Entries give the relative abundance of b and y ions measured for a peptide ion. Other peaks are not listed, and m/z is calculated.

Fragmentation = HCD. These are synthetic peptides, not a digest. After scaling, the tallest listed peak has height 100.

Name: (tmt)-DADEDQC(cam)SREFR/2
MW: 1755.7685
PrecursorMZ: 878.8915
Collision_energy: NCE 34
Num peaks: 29
175.119 41 y(1)
322.187 56 y(2)
345.197 53 b(1)
416.234 14 b(2)
451.230 17 y(3)
491.730 31 y(7)++
531.261 93 b(3)
549.243 7 y(8)++
607.331 3 y(4)
613.765 41 y(9)++
653.780 8 b(9)++
660.304 24 b(4)
671.278 3 y(10)++
694.363 4 y(5)
706.797 61 y(11)++
718.302 6 b(10)++
775.331 100 b(5)
791.836 13 b(11)++
854.394 2 y(6)
903.389 19 b(6)
982.452 26 y(7)
1063.420 17 b(7)
1097.479 7 y(8)
1150.452 6 b(8)
1226.522 10 y(9)
1306.553 6 b(9)
1412.586 4 y(11)
1435.596 6 b(10)
1582.664 9 b(11)

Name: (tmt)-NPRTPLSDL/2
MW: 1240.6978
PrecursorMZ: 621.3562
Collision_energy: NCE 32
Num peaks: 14
132.102 2 y(1)
247.129 3 y(2)
334.161 3 y(3)
344.213 15 b(1)
349.711 4 b(4)++
454.779 6 b(6)++
498.295 5 b(7)++
544.298 7 y(5)
555.809 100 b(8)++
597.367 2 b(3)
645.345 3 y(6)
698.415 2 b(4)
898.499 13 y(8)
995.584 2 b(7)

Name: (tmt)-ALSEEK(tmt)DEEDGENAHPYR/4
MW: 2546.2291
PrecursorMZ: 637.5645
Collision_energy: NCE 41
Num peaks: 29
175.119 50 y(1)
218.121 1 y(3)++
286.651 9 y(4)++
301.207 16 b(1)
338.182 8 y(2)
379.191 2 y(6)++
414.291 16 b(2)
435.235 100 y(3)
472.223 2 y(8)++
501.323 12 b(3)
558.837 12 b(6)++
572.294 24 y(4)
616.350 52 b(7)++
630.366 13 b(4)
643.331 12 y(5)
680.872 23 b(8)++
745.393 13 b(9)++
757.374 15 y(6)
759.409 11 b(5)
802.906 33 b(10)++
831.417 22 b(11)++
886.417 3 y(7)
895.938 18 b(12)++
943.438 8 y(8)
952.960 17 b(13)++
988.478 5 b(14)++
1058.465 4 y(9)
1067.480 2 y(16)++
1187.508 2 y(10)

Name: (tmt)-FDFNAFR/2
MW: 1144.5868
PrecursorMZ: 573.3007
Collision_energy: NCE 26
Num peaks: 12
175.119 70 y(1)
322.187 4 y(2)
377.239 12 b(1)
393.224 4 y(3)
492.266 100 b(2)
507.267 4 y(4)
639.334 12 b(3)
654.336 89 y(5)
753.377 30 b(4)
769.363 19 y(6)
824.414 70 b(5)
971.482 50 b(6)

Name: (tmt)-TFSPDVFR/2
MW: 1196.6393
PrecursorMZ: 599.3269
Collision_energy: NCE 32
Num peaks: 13
175.119 37 y(1)
322.187 4 y(2)
331.218 16 b(1)
421.256 77 y(3)
478.286 9 b(2)
536.283 1 y(4)
565.318 20 b(3)
633.336 6 y(5)
720.367 8 y(6)
777.398 100 b(5)
867.436 16 y(7)
876.466 29 b(6)
1023.535 13 b(7)

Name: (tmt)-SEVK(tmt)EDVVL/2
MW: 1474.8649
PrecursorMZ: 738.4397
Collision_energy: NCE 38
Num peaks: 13
231.170 2 y(2)
317.202 4 b(1)
446.245 7 b(2)
451.789 3 b(4)++
516.310 5 b(5)++
545.313 3 b(3)
573.824 100 b(6)++
623.358 25 b(7)++
672.892 16 b(8)++
931.566 1 y(6)
1030.635 1 y(7)
1146.641 2 b(6)
1159.677 1 y(8)

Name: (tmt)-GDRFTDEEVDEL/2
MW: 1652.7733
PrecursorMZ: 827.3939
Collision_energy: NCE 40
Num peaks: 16
132.102 11 y(1)
287.192 4 b(1)
402.219 24 b(2)
461.235 100 b(6)++
525.756 31 b(7)++
558.320 4 b(3)
590.278 49 b(8)++
639.812 10 b(9)++
697.325 45 b(10)++
761.847 3 b(11)++
806.436 2 b(5)
921.463 21 b(6)
1050.505 8 b(7)
1179.548 11 b(8)
1252.569 2 y(10)
1393.643 4 b(10)

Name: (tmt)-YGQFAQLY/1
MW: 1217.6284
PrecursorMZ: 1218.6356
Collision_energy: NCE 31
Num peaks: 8
182.081 2 y(1)
393.234 19 b(1)
450.255 14 b(2)
578.314 56 b(3)
725.382 56 b(4)
796.419 58 b(5)
924.478 100 b(6)
1037.562 35 b(7)

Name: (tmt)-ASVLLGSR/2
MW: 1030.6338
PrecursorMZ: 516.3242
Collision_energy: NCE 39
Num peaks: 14
175.119 84 y(1)
262.151 7 y(2)
301.207 34 b(1)
319.172 13 y(3)
388.239 32 b(2)
432.257 12 y(4)
487.308 84 b(3)
545.341 13 y(5)
600.392 100 b(4)
644.409 8 y(6)
713.476 28 b(5)
731.441 23 y(7)
770.497 19 b(6)
857.529 11 b(7)

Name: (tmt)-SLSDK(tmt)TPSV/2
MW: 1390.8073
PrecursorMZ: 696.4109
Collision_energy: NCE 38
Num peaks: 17
205.118 7 y(2)
302.171 29 y(3)
317.202 59 b(1)
403.219 6 y(4)
430.286 29 b(2)
495.305 40 b(5)++
517.318 15 b(3)
545.829 87 b(6)++
594.355 4 b(7)++
632.345 100 b(4)
637.871 30 b(8)++
760.477 47 y(5)
875.504 7 y(6)
962.536 14 y(7)
989.603 4 b(5)
1075.620 9 y(8)
1090.651 4 b(6)